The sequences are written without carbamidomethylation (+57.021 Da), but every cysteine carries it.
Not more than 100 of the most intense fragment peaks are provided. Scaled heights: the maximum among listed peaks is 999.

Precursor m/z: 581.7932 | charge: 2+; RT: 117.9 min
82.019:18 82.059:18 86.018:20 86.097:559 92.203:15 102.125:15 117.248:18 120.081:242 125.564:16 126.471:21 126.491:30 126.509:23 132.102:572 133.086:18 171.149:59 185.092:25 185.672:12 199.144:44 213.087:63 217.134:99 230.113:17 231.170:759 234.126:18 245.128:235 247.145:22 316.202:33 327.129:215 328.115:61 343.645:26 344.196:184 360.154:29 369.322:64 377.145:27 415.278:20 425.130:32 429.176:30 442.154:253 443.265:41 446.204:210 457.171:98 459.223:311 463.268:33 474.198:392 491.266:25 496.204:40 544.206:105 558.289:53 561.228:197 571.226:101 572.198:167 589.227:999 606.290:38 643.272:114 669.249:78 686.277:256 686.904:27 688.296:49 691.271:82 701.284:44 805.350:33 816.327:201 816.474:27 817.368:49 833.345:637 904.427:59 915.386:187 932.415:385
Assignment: DPDNFPFVVL
Probability: 0.99
Competing matches: none
Modified residues: none | Theoretical neutral mass: 1161.5706 Da | Mass error: +1.0 ppm | Intensity explained: 79% | Bond coverage: 8 of 9 | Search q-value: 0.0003 | Protein: Uncharacterized protein (SMACR_02569, A0A8S8ZWY1) | Protein positions: 114-123 | Taxon: Sordaria macrospora | Termini: one end was not made by the enzyme
Ions assigned: {"132.102": "y1", "231.170": "y2", "213.087": "b2", "328.115": "b3", "442.154": "b4", "589.227": "b5", "686.277": "b6", "833.345": "b7", "932.415": "b8", "425.130": "b4-17", "572.198": "b5-17", "669.249": "b6-17", "816.327": "b7-17", "915.386": "b8-17", "185.092": "a2", "561.228": "a5", "805.350": "a7", "171.149": "internal VV-28", "199.144": "internal VV", "217.134": "internal FP-28", "245.128": "internal FP", "247.145": "internal FV", "327.129": "internal PDN", "344.196": "internal PFV", "377.145": "internal DNF", "443.265": "internal PFVV", "474.198": "internal PDNF", "491.266": "internal FPFV", "86.097": "imm L/I", "120.081": "imm F"}

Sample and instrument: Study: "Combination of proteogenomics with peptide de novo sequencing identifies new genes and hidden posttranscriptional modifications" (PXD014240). The sample comes from Sordaria macrospora. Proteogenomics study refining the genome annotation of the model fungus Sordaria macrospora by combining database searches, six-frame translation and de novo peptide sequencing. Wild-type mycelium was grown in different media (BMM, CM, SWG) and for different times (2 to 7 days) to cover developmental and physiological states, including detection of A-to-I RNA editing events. Experimental condition: strain: R19027 (wild type); genotype: wild type; genome: PRJNA391581; material: mycelium; time: 7 days; medium: BMM liquid medium; method: trypsin digestion, pH 8. Protein cleavage by trypsin.